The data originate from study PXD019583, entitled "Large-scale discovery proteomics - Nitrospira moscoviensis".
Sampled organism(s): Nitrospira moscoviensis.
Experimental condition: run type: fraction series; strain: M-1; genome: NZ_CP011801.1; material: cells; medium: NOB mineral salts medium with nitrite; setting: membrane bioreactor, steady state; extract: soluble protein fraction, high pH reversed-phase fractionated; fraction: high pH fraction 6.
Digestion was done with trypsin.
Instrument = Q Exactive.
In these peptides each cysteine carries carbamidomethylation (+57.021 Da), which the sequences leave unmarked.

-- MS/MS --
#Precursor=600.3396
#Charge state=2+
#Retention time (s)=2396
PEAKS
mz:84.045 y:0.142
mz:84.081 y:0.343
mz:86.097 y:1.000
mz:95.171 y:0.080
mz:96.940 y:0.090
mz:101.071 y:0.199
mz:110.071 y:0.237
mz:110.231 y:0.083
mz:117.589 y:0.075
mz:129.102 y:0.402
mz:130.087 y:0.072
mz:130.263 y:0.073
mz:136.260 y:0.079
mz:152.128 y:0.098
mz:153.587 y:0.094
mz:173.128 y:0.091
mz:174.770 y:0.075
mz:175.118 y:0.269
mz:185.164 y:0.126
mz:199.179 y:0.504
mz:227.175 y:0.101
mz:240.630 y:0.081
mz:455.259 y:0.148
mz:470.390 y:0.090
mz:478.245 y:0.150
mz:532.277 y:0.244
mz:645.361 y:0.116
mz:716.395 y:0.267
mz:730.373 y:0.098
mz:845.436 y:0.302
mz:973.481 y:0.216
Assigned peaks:
86.097	immonium L/I
199.179	a2
845.436	y8
175.118	y1
716.395	y7
532.277	y5
101.071	immonium Q
478.245	y9-H2O(2+)
84.045	immonium E-H2O
645.361	y6
227.175	b2
Matches: {"IIQEALTNAAR": "99%"}
Chemical formula: C51H90N16O17
Monoisotopic mass: 1198.6670 Da
Error: -1.9 ppm
Share of listed intensity explained: 55%
Backbone bonds with an ion: 6 of 10
Protein's organism: Nitrospira moscoviensis
Stretches of unproven order: T7-A10